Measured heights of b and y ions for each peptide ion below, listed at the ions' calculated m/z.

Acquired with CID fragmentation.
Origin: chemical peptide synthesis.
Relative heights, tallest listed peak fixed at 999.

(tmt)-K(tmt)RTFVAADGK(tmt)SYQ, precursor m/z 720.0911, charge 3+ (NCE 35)
peak_mz:372.268; ab:10; ion:b2++,
peak_mz:496.326; ab:20; ion:b4++,
peak_mz:545.860; ab:30; ion:b5++,
peak_mz:581.379; ab:60; ion:b6++,
peak_mz:587.428; ab:10; ion:b1+,
peak_mz:616.898; ab:140; ion:b7++,
peak_mz:674.411; ab:999; ion:b8++,
peak_mz:702.922; ab:20; ion:b9++,
peak_mz:708.372; ab:30; ion:y11++,
peak_mz:811.451; ab:430; ion:y5+,
peak_mz:925.067; ab:10; ion:b11++,
peak_mz:926.478; ab:40; ion:y6+,
peak_mz:991.645; ab:60; ion:b4+,
peak_mz:997.515; ab:30; ion:y7+,
peak_mz:1006.598; ab:10; ion:b12++,
peak_mz:1068.552; ab:30; ion:y8+,
peak_mz:1167.621; ab:10; ion:y9+,
peak_mz:1347.815; ab:40; ion:b8+

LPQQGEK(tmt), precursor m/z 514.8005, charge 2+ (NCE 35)
peak_mz:211.144; ab:30; ion:b2+,
peak_mz:339.203; ab:30; ion:b3+,
peak_mz:376.276; ab:260; ion:y1+,
peak_mz:409.732; ab:40; ion:y5++,
peak_mz:458.258; ab:999; ion:y6++,
peak_mz:467.261; ab:120; ion:b4+,
peak_mz:505.318; ab:90; ion:y2+,
peak_mz:524.283; ab:10; ion:b5+,
peak_mz:562.340; ab:270; ion:y3+,
peak_mz:653.325; ab:20; ion:b6+,
peak_mz:690.398; ab:130; ion:y4+,
peak_mz:818.457; ab:50; ion:y5+

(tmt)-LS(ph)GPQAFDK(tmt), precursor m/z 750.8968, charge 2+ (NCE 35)
peak_mz:343.254; ab:120; ion:b1+,
peak_mz:376.276; ab:909; ion:y1+,
peak_mz:491.303; ab:120; ion:y2+,
peak_mz:510.253; ab:250; ion:b2+,
peak_mz:567.274; ab:40; ion:b3+,
peak_mz:579.773; ab:20; ion:y8++,
peak_mz:638.371; ab:140; ion:y3+,
peak_mz:664.327; ab:40; ion:b4+,
peak_mz:709.408; ab:140; ion:y4+,
peak_mz:792.385; ab:80; ion:b5+,
peak_mz:837.467; ab:30; ion:y5+,
peak_mz:863.423; ab:50; ion:b6+,
peak_mz:934.520; ab:220; ion:y6+,
peak_mz:991.541; ab:999; ion:y7+,
peak_mz:1010.491; ab:110; ion:b7+,
peak_mz:1125.518; ab:450; ion:b8+,
peak_mz:1158.539; ab:50; ion:y8+

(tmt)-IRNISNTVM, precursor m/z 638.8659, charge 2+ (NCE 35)
peak_mz:249.127; ab:20; ion:y2+,
peak_mz:343.254; ab:20; ion:b1+,
peak_mz:350.174; ab:10; ion:y3+,
peak_mz:363.745; ab:10; ion:b4++,
peak_mz:407.261; ab:20; ion:b5++,
peak_mz:464.217; ab:130; ion:y4+,
peak_mz:499.355; ab:20; ion:b2+,
peak_mz:514.806; ab:769; ion:b7++,
peak_mz:564.340; ab:999; ion:b8++,
peak_mz:613.398; ab:20; ion:b3+,
peak_mz:726.482; ab:30; ion:b4+,
peak_mz:813.514; ab:20; ion:b5+,
peak_mz:927.557; ab:60; ion:b6+,
peak_mz:934.477; ab:30; ion:y8+,
peak_mz:1028.605; ab:120; ion:b7+,
peak_mz:1127.673; ab:40; ion:b8+

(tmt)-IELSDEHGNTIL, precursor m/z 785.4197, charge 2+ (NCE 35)
peak_mz:343.254; ab:30; ion:b1+,
peak_mz:472.297; ab:50; ion:b2+,
peak_mz:527.274; ab:70; ion:b7++,
peak_mz:555.785; ab:50; ion:b8++,
peak_mz:585.381; ab:30; ion:b3+,
peak_mz:612.807; ab:170; ion:b9++,
peak_mz:614.296; ab:40; ion:y11++,
peak_mz:654.357; ab:999; ion:y6+,
peak_mz:663.330; ab:380; ion:b10++,
peak_mz:672.413; ab:60; ion:b4+,
peak_mz:719.872; ab:370; ion:b11++,
peak_mz:787.440; ab:20; ion:b5+,
peak_mz:916.482; ab:80; ion:b6+,
peak_mz:1053.541; ab:100; ion:b7+,
peak_mz:1098.543; ab:10; ion:y10+,
peak_mz:1110.563; ab:20; ion:b8+,
peak_mz:1227.585; ab:30; ion:y11+

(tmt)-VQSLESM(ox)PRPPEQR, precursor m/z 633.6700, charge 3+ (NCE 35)
peak_mz:303.178; ab:421; ion:y2+,
peak_mz:557.277; ab:158; ion:y9++,
peak_mz:626.326; ab:53; ion:y5+,
peak_mz:657.413; ab:53; ion:b4+,
peak_mz:786.456; ab:315; ion:b5+,
peak_mz:798.916; ab:999; ion:b12++,
peak_mz:862.946; ab:158; ion:b13++,
peak_mz:873.488; ab:105; ion:b6+

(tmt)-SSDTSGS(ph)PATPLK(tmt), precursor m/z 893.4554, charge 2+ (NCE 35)
peak_mz:317.202; ab:20; ion:b1+,
peak_mz:376.276; ab:220; ion:y1+,
peak_mz:404.234; ab:20; ion:b2+,
peak_mz:489.360; ab:20; ion:y2+,
peak_mz:511.778; ab:10; ion:y7++,
peak_mz:519.261; ab:260; ion:b3+,
peak_mz:586.413; ab:619; ion:y3+,
peak_mz:620.309; ab:40; ion:b4+,
peak_mz:634.328; ab:20; ion:y10++,
peak_mz:687.460; ab:140; ion:y4+,
peak_mz:707.341; ab:60; ion:b5+,
peak_mz:735.358; ab:30; ion:y12++,
peak_mz:758.497; ab:20; ion:y5+,
peak_mz:764.362; ab:50; ion:b6+,
peak_mz:855.550; ab:999; ion:y6+,
peak_mz:931.361; ab:40; ion:b7+,
peak_mz:1079.570; ab:20; ion:y8+,
peak_mz:1099.451; ab:70; ion:b9+,
peak_mz:1166.602; ab:20; ion:y9+,
peak_mz:1200.498; ab:20; ion:b10+,
peak_mz:1267.650; ab:80; ion:y10+,
peak_mz:1410.635; ab:50; ion:b12+

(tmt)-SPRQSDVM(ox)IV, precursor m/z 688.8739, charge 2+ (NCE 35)
peak_mz:450.740; ab:999; ion:b6++,
peak_mz:500.275; ab:83; ion:b7++,
peak_mz:573.792; ab:749; ion:b8++,
peak_mz:630.334; ab:583; ion:b9++,
peak_mz:900.474; ab:83; ion:b6+

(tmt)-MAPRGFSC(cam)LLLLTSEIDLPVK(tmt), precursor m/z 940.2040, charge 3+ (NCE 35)
peak_mz:343.244; ab:20; ion:y4++,
peak_mz:376.276; ab:150; ion:y1+,
peak_mz:475.344; ab:30; ion:y2+,
peak_mz:568.781; ab:10; ion:b8++,
peak_mz:572.397; ab:779; ion:y3+,
peak_mz:625.323; ab:30; ion:b9++,
peak_mz:681.865; ab:230; ion:b10++,
peak_mz:685.402; ab:320; ion:b4+,
peak_mz:738.407; ab:410; ion:b11++,
peak_mz:794.949; ab:360; ion:b12++,
peak_mz:800.508; ab:340; ion:y5+,
peak_mz:845.473; ab:370; ion:b13++,
peak_mz:888.989; ab:70; ion:b14++,
peak_mz:889.492; ab:30; ion:b6+,
peak_mz:913.592; ab:230; ion:y6+,
peak_mz:922.044; ab:20; ion:y14++,
peak_mz:953.510; ab:450; ion:b15++,
peak_mz:1010.052; ab:390; ion:b16++,
peak_mz:1042.635; ab:110; ion:y7+,
peak_mz:1067.566; ab:849; ion:b17++,
peak_mz:1124.108; ab:999; ion:b18++,
peak_mz:1129.667; ab:160; ion:y8+,
peak_mz:1172.634; ab:30; ion:b19++,
peak_mz:1194.182; ab:10; ion:y19++,
peak_mz:1222.168; ab:40; ion:b20++,
peak_mz:1229.701; ab:20; ion:y20++,
peak_mz:1230.714; ab:140; ion:y9+,
peak_mz:1249.638; ab:10; ion:b9+,
peak_mz:1343.798; ab:40; ion:y10+,
peak_mz:1362.722; ab:30; ion:b10+,
peak_mz:1456.882; ab:10; ion:y11+,
peak_mz:1475.806; ab:40; ion:b11+,
peak_mz:1588.891; ab:30; ion:b12+

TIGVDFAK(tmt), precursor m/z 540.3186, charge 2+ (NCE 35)
peak_mz:215.139; ab:200; ion:b2+,
peak_mz:272.160; ab:180; ion:b3+,
peak_mz:355.208; ab:30; ion:y4++,
peak_mz:371.229; ab:280; ion:b4+,
peak_mz:376.276; ab:629; ion:y1+,
peak_mz:404.742; ab:40; ion:y5++,
peak_mz:433.253; ab:260; ion:y6++,
peak_mz:447.313; ab:679; ion:y2+,
peak_mz:486.256; ab:270; ion:b5+,
peak_mz:489.795; ab:80; ion:y7++,
peak_mz:594.381; ab:420; ion:y3+,
peak_mz:633.324; ab:160; ion:b6+,
peak_mz:704.361; ab:150; ion:b7+,
peak_mz:709.408; ab:999; ion:y4+,
peak_mz:808.477; ab:70; ion:y5+,
peak_mz:865.498; ab:659; ion:y6+